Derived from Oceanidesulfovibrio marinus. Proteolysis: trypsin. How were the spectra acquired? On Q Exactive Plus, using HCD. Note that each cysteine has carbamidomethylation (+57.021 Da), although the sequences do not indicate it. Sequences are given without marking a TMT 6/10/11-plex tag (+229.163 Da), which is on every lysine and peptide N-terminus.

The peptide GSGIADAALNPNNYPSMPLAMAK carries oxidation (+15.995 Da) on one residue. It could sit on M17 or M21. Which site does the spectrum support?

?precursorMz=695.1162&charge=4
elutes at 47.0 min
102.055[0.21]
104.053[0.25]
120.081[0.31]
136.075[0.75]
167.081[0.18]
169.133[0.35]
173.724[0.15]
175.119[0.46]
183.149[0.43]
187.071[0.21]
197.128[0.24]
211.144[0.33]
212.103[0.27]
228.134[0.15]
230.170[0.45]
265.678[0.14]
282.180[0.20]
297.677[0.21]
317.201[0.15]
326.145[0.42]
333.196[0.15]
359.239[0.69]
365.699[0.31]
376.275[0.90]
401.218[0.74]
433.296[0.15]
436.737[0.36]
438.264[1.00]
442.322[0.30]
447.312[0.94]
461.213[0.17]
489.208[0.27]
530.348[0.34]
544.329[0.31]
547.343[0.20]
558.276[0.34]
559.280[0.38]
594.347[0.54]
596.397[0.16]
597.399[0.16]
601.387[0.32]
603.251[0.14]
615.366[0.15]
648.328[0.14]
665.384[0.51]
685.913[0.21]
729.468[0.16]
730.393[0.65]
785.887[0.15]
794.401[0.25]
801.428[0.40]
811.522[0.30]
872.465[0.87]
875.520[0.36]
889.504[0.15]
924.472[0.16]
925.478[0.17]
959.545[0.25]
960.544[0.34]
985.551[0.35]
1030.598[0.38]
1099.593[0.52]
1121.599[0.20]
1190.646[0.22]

M21, not M17, is consistent with y6^2 at 438.264, y3 at 594.347 and y4 at 665.384. The modification is placed on M21, which gives GSGIADAALNPNNYPSMPLAM[+15.9949]AK.

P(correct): 0.99
Fragment assignments: {"376.275": "y1", "447.312": "y2", "594.347": "y3", "297.677": "y3^2", "665.384": "y4", "333.196": "y4^2", "875.520": "y6", "438.264": "y6^2", "1190.646": "y9", "544.329": "b4", "615.366": "b5", "730.393": "b6", "801.428": "b7", "872.465": "b8", "985.551": "b9", "1099.593": "b10", "530.348": "y3-CH4SO", "265.678": "y3-CH4SO^2", "601.387": "y4-CH4SO", "811.522": "y6-CH4SO", "183.149": "internal-PL-CO", "187.071": "internal-AD", "211.144": "internal-PL", "212.103": "internal-NP", "228.134": "internal-LN", "282.180": "internal-PLA", "326.145": "internal-NPN", "489.208": "internal-PNNY", "104.053": "imm. M", "136.075": "imm. Y", "230.170": "intact tag"}